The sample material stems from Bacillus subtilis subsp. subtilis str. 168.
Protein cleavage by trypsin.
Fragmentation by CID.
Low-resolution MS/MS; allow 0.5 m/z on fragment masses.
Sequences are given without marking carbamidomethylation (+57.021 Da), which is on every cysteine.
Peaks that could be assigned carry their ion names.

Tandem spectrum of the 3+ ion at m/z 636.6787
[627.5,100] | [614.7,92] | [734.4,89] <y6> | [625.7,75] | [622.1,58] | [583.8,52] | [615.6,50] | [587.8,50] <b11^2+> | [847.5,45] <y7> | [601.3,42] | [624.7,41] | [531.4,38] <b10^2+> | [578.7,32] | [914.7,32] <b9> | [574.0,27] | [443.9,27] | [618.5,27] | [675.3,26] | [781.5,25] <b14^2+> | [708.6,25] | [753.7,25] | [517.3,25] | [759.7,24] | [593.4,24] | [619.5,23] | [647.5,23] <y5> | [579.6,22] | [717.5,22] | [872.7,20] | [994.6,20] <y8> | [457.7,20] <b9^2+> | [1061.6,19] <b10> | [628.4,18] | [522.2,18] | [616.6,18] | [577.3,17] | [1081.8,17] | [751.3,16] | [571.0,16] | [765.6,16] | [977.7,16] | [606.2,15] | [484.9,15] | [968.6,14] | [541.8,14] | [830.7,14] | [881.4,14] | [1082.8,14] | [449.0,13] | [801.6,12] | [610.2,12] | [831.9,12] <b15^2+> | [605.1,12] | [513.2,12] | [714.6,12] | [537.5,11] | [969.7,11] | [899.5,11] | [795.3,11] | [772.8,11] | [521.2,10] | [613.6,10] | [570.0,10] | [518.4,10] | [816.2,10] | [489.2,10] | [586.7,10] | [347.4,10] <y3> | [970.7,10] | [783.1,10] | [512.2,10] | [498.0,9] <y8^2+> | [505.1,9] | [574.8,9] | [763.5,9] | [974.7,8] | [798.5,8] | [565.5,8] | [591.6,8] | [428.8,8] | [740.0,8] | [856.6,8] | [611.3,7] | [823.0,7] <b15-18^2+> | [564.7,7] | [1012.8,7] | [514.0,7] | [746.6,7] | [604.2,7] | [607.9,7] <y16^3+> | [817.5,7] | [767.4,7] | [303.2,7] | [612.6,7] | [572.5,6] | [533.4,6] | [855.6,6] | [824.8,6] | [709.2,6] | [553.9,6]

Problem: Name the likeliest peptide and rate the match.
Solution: SNRGIGESLFISEK(+43.01)TVK
Est. probability: 0.90

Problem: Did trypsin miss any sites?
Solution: Cleavage did not occur after R3; the total is 1.

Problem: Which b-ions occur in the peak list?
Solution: b9, b10, b11, b14 and b15.

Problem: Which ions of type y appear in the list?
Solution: y3, y5, y6, y7, y8 and y16.